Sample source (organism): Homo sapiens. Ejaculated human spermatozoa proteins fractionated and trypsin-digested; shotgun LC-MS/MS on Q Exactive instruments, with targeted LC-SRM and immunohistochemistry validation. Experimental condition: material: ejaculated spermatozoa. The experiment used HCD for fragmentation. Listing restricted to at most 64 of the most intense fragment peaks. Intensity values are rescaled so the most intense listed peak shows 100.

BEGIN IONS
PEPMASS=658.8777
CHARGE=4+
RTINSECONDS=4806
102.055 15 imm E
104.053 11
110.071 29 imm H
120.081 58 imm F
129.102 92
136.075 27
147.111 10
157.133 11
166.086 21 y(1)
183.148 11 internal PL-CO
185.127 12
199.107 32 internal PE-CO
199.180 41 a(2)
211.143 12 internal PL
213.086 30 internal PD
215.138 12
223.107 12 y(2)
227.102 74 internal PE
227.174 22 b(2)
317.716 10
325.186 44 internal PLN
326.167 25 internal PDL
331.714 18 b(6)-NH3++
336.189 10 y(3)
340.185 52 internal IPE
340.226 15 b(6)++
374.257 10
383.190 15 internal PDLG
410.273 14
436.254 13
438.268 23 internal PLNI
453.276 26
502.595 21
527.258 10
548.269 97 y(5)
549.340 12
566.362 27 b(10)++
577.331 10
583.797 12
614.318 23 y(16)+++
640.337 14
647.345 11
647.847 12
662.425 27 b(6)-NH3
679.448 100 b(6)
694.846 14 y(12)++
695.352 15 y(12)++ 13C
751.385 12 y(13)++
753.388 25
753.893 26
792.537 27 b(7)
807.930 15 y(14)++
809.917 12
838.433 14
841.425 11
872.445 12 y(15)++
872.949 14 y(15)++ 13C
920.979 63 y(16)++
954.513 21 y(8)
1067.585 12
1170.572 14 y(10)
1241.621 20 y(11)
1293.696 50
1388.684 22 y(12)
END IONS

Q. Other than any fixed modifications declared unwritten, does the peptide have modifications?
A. No, none.

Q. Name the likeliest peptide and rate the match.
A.
1. LLKPLNIPELLFATDRLHPDLGF | 99%

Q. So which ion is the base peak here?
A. The ion b(6) accounts for m/z 679.448: the first 6 residues (LLKPLN), charge 1+.

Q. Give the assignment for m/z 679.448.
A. The identity of the m/z 679.448 peak is b(6): the first 6 residues (LLKPLN), charge 1+.

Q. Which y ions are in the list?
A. y1, y2, y3, y5, y8, y10, y11, y12, y13, y14, y15 and y16.